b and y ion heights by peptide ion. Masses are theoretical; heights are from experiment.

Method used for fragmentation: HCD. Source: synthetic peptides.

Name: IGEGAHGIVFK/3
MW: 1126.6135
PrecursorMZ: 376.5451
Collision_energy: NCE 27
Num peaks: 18
147.11 330 y1
171.11 70 b2
294.18 300 y2
350.71 240 y6(2+)
386.23 60 y7(2+)
393.25 90 y3
414.74 350 y8(2+)
479.26 90 y9(2+)
506.33 30 y4
507.77 999 y10(2+)
563.36 240 y5
565.27 20 b6
622.29 200 b7
700.41 210 y6
735.38 20 b8
771.45 30 y7
828.47 170 y8
834.45 10 b9

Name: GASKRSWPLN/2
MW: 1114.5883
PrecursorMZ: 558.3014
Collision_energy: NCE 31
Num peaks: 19
129.07 90 b2
133.06 330 y1
216.10 60 b3
246.14 90 y2
343.20 509 y3
344.19 80 b4
387.21 150 b7(2+)
435.73 490 b8(2+)
492.27 699 b9(2+)
494.27 140 y8(2+)
500.29 80 b5
529.28 40 y4
587.33 130 b6
772.41 70 y6
773.41 999 b7
870.46 40 b8
900.51 70 y7
983.54 210 b9
987.54 150 y8

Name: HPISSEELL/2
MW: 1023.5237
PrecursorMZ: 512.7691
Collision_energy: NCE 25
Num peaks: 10
132.10 340 y1
235.12 40 b2
245.19 170 y2
390.68 70 b7(2+)
435.24 30 b4
447.22 80 b8(2+)
503.27 30 y4
651.31 90 b6
780.35 999 b7
893.44 500 b8

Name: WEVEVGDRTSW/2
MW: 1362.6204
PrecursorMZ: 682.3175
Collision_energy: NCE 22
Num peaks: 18
205.10 148 y1
292.13 111 y2
316.13 999 b2
415.20 333 b3
524.76 111 y9(2+)
544.24 296 b4
549.28 74 y4
580.27 111 b10(2+)
643.31 222 b5
664.30 111 y5
721.33 925 y6
820.39 444 y7
949.44 592 y8
971.46 37 b8
1048.51 962 y9
1072.51 74 b9
1159.54 148 b10
1177.55 111 y10

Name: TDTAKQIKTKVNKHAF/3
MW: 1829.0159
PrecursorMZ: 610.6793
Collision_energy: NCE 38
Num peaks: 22
166.09 500 y1
217.08 999 b2
237.12 220 y2
318.13 270 b3
374.18 619 y3
389.17 120 b4
422.25 80 y7(2+)
472.77 60 y8(2+)
502.28 140 y4
558.32 70 b10(2+)
616.32 180 y5
645.32 260 b6
715.39 260 y6
721.44 160 y12(2+)
728.93 130 b13(2+)
756.95 120 y13(2+)
758.40 200 b7
807.48 90 y14(2+)
843.48 140 y7
944.53 230 y8
1072.63 150 y9
1185.71 100 y10

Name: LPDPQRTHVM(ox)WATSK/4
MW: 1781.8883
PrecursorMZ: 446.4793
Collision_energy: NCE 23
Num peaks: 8
147.11 20 y1
326.17 30 b3
486.58 240 y12(3+)
524.92 80 y13(3+)
557.28 999 y14(3+)
592.31 10 y5
729.37 130 y12(2+)
786.88 20 y13(2+)

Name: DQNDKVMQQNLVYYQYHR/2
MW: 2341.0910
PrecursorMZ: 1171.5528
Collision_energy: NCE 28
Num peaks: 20
175.12 428 y1
244.09 143 b2
312.18 285 y2
473.16 285 b4
475.24 285 y3
601.26 143 b5
603.30 285 y4
700.33 714 b6
766.36 571 y5
831.37 285 b7
929.43 999 y6
935.48 856 y14(2+)
992.99 143 y15(2+)
1028.49 428 y7
1050.01 285 y16(2+)
1114.04 714 y17(2+)
1141.58 143 y8
1255.62 285 y9
1383.68 285 y10
1511.74 143 y11

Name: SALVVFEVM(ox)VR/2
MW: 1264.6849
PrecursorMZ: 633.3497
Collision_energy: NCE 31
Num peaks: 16
159.08 170 b2
175.12 100 y1
272.16 999 b3
274.19 40 y2
371.23 500 b4
398.70 10 y6(2+)
421.22 80 y3
448.24 20 y7(2+)
470.30 90 b5
520.29 160 y4
649.33 260 y5
746.41 30 b7
796.40 859 y6
895.47 889 y7
994.54 250 y8
1107.62 30 y9

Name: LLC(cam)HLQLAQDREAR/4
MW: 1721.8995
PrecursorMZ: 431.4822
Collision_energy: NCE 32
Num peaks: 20
175.12 110 y1
227.18 50 b2
246.16 310 y2
266.15 160 y4(2+)
320.17 50 y8(3+)
323.67 10 y5(2+)
375.20 40 y3
387.21 10 b3
387.70 30 y6(2+)
423.21 180 y7(2+)
446.24 719 y11(3+)
479.76 320 y8(2+)
499.58 639 y12(3+)
524.26 40 b4
531.30 70 y4
537.28 210 y13(3+)
543.79 599 y9(2+)
600.33 999 y10(2+)
668.86 430 y11(2+)
748.87 80 y12(2+)

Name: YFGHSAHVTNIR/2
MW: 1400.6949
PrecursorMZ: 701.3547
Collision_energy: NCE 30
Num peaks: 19
175.12 230 y1
311.14 60 b2
402.25 40 y3
449.25 70 y8(2+)
503.29 330 y4
505.22 200 b4
517.78 460 y9(2+)
546.29 959 y10(2+)
592.25 190 b5
602.36 250 y5
619.82 440 y11(2+)
663.29 170 b6
739.42 539 y6
800.35 80 b7
810.46 539 y7
897.49 999 y8
899.42 140 b8
1034.55 60 y9
1091.57 350 y10

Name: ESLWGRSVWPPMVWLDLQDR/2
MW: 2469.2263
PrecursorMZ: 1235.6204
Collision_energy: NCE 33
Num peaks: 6
175.12 666 y1
531.29 999 y4
729.37 83 b6
1101.55 333 b9
1171.10 250 y19(2+)
1369.69 416 y11

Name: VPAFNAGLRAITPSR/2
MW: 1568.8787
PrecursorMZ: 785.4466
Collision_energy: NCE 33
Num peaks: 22
175.12 999 y1
197.13 380 b2
262.15 50 y2
268.17 300 b3
359.20 370 y3
415.23 60 b4
460.25 230 y4
485.79 60 y9(2+)
521.31 100 y10(2+)
529.28 80 b5
573.34 110 y5
578.33 50 y11(2+)
600.31 110 b6
644.37 280 y6
651.87 100 y12(2+)
687.39 120 y13(2+)
735.91 549 y14(2+)
926.52 150 b9
970.58 50 y9
1110.64 170 b11
1211.69 220 b12
1395.77 260 b14

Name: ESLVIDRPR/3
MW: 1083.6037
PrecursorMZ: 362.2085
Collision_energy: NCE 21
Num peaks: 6
214.64 80 y3(2+)
272.15 100 y4(2+)
328.70 999 y5(2+)
378.23 799 y6(2+)
434.77 290 y7(2+)
478.29 90 y8(2+)